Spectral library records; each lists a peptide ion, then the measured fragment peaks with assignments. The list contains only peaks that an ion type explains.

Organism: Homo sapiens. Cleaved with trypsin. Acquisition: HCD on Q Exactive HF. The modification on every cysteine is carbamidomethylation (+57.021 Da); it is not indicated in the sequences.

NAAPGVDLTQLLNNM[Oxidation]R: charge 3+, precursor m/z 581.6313
'158.092' '56' a2
'169.061' '28' b2-NH3
'175.119' '21' y1
'186.087' '100' b2
'240.098' '32' b3-NH3
'254.150' '19' int. PGV
'257.124' '54' b3
'369.176' '85' int. PGVD
'393.187' '9' b5-H2O
'436.198' '13' y3
'482.262' '22' int. PGVDL
'486.242' '45' y4-CH4SO
'510.268' '30' b6
'550.240' '63' y4
'599.325' '69' y5-CH4SO
'663.325' '64' y5
'712.409' '37' y6-CH4SO
'776.406' '41' y6
'840.469' '43' y7-CH4SO
'904.465' '25' y7
'941.521' '20' y8-CH4SO
'1005.512' '23' y8
'1169.625' '17' y10-CH4SO
Reliability: near certain